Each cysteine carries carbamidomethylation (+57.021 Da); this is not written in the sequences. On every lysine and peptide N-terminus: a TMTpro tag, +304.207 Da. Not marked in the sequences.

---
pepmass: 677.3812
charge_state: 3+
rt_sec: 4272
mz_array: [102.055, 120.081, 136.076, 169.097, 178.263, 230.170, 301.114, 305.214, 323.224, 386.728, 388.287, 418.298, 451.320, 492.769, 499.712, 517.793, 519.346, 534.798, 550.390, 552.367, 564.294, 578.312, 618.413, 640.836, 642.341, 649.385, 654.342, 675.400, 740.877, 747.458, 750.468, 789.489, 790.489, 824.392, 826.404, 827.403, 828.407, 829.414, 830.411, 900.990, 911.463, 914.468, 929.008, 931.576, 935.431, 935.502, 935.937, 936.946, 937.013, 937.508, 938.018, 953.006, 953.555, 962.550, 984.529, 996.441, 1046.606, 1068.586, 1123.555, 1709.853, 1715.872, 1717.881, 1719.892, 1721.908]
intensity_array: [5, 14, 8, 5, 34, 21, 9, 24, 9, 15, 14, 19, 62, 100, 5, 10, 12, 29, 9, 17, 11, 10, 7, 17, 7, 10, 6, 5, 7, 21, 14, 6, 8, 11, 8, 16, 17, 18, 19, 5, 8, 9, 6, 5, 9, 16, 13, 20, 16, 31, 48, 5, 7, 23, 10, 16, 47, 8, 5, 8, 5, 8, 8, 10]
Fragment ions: imm(E) 102.055, cleaved tag 305.214, b1 418.298, y1 451.320, y6++ 492.769, b2 519.346, y2 550.390, b3 618.413, y9++ 642.341, b4 747.458, y4 750.468, b6 931.576, y6 984.529, b7 1046.606
Sequences that fit:
#1 LTVELADPDAEVK and a sodium ion in place of a proton (+21.982 Da), position not fixed by the fragments (confidence 0.90)
From protein: Myosin-binding protein C, cardiac-type (Mybpc3, O70468); Residues: 379-391; Protein's organism: Mus musculus

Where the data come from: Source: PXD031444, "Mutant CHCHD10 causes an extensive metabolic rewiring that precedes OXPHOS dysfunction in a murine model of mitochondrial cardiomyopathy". Species of origin: Mus musculus. Conditions of this sample: material: heart. Digestion of the proteins employed trypsin. The mass spectrometer used was Orbitrap Fusion Lumos, with HCD as the fragmentation method.